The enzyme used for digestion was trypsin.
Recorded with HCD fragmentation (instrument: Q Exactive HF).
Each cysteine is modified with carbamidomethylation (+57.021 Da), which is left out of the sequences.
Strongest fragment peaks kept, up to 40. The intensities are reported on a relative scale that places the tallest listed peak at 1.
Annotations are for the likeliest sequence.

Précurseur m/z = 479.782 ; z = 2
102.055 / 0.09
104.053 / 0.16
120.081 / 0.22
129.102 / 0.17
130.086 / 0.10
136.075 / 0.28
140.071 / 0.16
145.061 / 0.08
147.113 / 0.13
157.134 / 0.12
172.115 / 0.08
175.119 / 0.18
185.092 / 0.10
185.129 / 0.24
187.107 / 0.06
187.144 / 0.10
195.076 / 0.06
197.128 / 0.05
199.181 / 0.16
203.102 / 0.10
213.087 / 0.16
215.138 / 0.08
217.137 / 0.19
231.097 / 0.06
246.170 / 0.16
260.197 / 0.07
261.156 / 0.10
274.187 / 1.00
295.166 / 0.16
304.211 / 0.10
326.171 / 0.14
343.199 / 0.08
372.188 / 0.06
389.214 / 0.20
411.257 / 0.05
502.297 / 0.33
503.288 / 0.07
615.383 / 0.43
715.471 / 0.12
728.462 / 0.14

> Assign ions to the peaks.
175.119 [y1 +R], 274.187 [y2 +V], 389.214 [y3 +D], 502.297 [y4 +L], 615.383 [y5 +I], 728.462 [y6 +I], 231.097 [b2 +ET], 372.188 [y3-NH3], 213.087 [b2-H2O], 326.171 [b3-H2O], 102.055 [a1], 203.102 [a2], 187.144 [int TI-CO], 197.128 [int TI-H2O], 215.138 [int TI]

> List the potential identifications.
ETIILDVR
Estimated confidence: 0.99

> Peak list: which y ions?
y1, y2, y3, y4, y5 and y6.

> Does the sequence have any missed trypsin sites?
No.